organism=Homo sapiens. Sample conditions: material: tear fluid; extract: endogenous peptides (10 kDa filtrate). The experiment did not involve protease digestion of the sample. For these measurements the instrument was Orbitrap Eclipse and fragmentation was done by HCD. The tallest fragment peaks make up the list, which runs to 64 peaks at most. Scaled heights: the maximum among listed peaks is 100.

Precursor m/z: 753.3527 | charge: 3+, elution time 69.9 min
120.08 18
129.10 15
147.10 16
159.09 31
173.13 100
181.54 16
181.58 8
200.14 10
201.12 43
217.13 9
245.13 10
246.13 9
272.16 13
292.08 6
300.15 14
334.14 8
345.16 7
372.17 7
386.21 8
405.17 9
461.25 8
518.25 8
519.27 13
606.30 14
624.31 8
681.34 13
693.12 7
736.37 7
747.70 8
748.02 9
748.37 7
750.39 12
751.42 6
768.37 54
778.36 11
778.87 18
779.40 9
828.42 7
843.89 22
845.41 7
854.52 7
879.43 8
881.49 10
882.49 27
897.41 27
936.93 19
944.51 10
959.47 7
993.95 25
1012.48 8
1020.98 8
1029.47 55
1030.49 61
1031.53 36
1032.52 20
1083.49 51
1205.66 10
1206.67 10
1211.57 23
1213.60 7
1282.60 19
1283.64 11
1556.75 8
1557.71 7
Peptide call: SLANWMC(cam)LAKWESGYNTRA [very strong]
Chemical formula: C99H148N28O29S2
Monoisotopic mass: 2257.0408 Da
Intensity explained: 54%
Backbone bonds with an ion: 13 of 18
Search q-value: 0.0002
Neutral mass: 2257.036 Da
Residues whose order the peaks leave open: S1-L2, C7-L8, N16-A19
Identified fragments: imm. W at 159.09, a2 at 173.13, internal AK at 200.14, b2 at 201.12, b3 at 272.16, internal C(cam)LA at 345.16, internal ANW at 372.17, b4 at 386.21, y4 at 461.25, y10++ at 606.30, y5 at 624.31, y6 at 681.34, y7 at 768.37, y13++ at 778.36, y13++ isotope at 778.87, y14++ at 843.89, y8 at 897.41, y15++ at 936.93, y16++ at 993.95, y17++ at 1029.47, y9 at 1083.49, y10 at 1211.57, y11 at 1282.60